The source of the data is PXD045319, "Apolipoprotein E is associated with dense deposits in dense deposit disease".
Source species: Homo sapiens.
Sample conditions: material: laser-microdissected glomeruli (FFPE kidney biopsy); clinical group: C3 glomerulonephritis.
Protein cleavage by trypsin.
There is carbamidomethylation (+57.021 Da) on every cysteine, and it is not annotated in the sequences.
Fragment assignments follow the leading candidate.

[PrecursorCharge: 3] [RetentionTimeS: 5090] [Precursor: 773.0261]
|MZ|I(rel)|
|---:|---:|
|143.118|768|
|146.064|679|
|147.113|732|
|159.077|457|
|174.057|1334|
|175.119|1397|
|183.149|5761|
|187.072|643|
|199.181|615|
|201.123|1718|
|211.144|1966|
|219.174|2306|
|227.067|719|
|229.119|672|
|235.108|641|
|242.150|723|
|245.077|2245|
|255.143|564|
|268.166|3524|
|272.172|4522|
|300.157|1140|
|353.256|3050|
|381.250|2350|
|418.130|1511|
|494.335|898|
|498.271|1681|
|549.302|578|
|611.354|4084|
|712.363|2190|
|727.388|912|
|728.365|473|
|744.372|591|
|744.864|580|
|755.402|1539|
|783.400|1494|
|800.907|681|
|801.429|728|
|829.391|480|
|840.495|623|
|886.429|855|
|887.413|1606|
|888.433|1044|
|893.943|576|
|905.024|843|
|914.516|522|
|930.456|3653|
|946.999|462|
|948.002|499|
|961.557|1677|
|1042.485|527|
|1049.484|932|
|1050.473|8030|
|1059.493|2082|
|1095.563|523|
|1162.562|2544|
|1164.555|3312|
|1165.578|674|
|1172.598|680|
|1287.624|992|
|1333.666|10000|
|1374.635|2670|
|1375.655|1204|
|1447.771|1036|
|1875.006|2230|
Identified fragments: a1 at 146.064, b1 at 174.057, y1 at 175.119, y2-NH3 at 255.143, y2 at 272.172, int LDA at 300.157, b3 at 418.130, y6 at 728.365, y13²⁺ at 744.372, y14²⁺ at 800.907, y7 at 829.391, y16²⁺ at 893.943, y8 at 930.456, y9 at 1059.493, y11 at 1287.624, y12 at 1374.635
Candidate sequences:
* (+42.01)-MEDLDALLSDLETTTSHMPR [secure, 99%]
PTMs: acetylation on the N-terminus; Elemental formula: C96H157N25O37S2; Explained intensity: 22%; Bonds covered: 13 of 19; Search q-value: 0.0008; Protein match: Transforming growth factor beta-1-induced transcript 1 protein (TGFB1I1, O43294); Species: Homo sapiens